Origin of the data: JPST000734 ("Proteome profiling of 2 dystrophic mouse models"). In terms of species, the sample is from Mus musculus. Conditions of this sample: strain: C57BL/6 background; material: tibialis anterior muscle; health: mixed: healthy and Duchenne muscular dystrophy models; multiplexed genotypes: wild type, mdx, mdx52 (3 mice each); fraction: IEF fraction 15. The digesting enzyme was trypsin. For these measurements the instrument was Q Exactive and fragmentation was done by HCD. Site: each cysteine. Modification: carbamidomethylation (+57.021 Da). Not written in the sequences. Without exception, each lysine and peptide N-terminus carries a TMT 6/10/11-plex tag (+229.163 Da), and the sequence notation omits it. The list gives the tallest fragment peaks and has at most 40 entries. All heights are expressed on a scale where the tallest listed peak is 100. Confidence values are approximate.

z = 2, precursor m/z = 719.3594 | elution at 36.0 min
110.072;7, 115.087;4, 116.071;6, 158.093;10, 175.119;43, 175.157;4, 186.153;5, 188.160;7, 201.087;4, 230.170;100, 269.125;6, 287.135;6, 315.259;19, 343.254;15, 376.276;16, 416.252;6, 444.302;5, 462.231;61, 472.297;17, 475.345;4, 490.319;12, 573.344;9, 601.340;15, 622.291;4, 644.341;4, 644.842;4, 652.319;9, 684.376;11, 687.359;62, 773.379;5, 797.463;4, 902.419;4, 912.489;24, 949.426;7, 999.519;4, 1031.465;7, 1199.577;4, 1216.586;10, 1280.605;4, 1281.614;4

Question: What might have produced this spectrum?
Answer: IEEM(+15.99)LDSAER, confident

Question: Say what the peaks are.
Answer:
y1 +R: 175.12
y4 +SAE: 462.23
b1 +I: 343.25
b2 +E: 472.30
b3 +E: 601.34
y1-NH3: 158.09
y2-NH3: 287.14
y7-CH4SO: 773.38
y8-CH4SO: 902.42
y9-CH4SO: 1031.47
b4-CH4SO: 684.38
b5-CH4SO: 797.46
b6-CH4SO: 912.49
b7-CH4SO: 999.52
a1: 315.26
a2: 444.30
a3: 573.34
precursor-CH4SO^2: 687.36
tag ion: 230.17